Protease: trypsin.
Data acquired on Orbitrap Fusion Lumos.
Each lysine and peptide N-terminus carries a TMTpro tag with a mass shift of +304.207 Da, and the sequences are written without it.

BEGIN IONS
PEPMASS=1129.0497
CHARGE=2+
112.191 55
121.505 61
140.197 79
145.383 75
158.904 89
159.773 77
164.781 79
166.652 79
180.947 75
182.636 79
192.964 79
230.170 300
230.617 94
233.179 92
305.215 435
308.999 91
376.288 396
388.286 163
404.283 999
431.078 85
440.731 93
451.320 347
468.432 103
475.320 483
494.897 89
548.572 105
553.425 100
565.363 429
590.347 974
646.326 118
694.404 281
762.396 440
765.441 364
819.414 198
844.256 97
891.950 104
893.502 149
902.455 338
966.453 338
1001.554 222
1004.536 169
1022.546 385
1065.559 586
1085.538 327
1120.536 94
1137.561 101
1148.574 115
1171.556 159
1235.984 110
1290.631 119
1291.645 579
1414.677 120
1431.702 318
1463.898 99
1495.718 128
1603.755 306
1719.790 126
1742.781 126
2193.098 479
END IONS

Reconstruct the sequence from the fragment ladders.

The 2+ precursor at m/z 1129.0497 corresponds to a neutral mass of 2256.085 Da.

The y series goes from the C-terminus, and its starting value is water plus a proton (19.018):
y1 451.320: +432.302 = K(+304.21)
y2 565.363: +114.043 = N
y3 694.404: +129.041 = E
y4 765.441: +71.037 = A
y5 893.502: +128.061 = Q
y6 1022.546: +129.044 = E
y7 1137.561: +115.015 = D
y9 1291.645: +154.084 = tentatively G + P, order unknown
From the end of the y ladder to the whole peptide (MH+): 965.45 = a stretch of undetermined residues

b ladder as read from the N-terminus, with a proton (1.007) as the base:
b1 404.283: +403.276 = V with the terminal +304.21
b2 475.320: +71.037 = A
b3 590.347: +115.027 = tentatively D
b5 762.396: +172.049 = tentatively D + G, order unknown
b6 819.414: +57.018 = G
b7 966.453: +147.039 = M(+15.99)
b9 1120.536: +154.083 = tentatively G + P, order unknown

These steps get as far as VA[115.027][172.049]GM[+15.9949][154.083]DEQAENK, leaving the gaps open.

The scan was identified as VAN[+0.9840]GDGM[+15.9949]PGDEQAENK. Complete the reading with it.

115.027 Da is N[+0.9840], whose residues add up to 115.027.
172.049 Da is GD, whose residues add up to 172.048.
154.083 Da is PG, whose residues add up to 154.074.
Peptide mass: 2256.083 Da (calculated).

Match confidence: firm, 99%
Identified fragments: 305.215 tag ion, 376.288 a1, 404.283 b1, 451.320 y1, 475.320 b2, 565.363 y2, 590.347 b3, 646.326 y9(2+), 694.404 y3, 762.396 b5, 765.441 y4, 819.414 b6, 893.502 y5, 902.455 b7-64, 966.453 b7, 1004.536 y6-18, 1022.546 y6, 1120.536 b9, 1137.561 y7, 1171.556 b10-64, 1291.645 y9, 1431.702 y11-64, 1603.755 y13-64, 1742.781 b15-64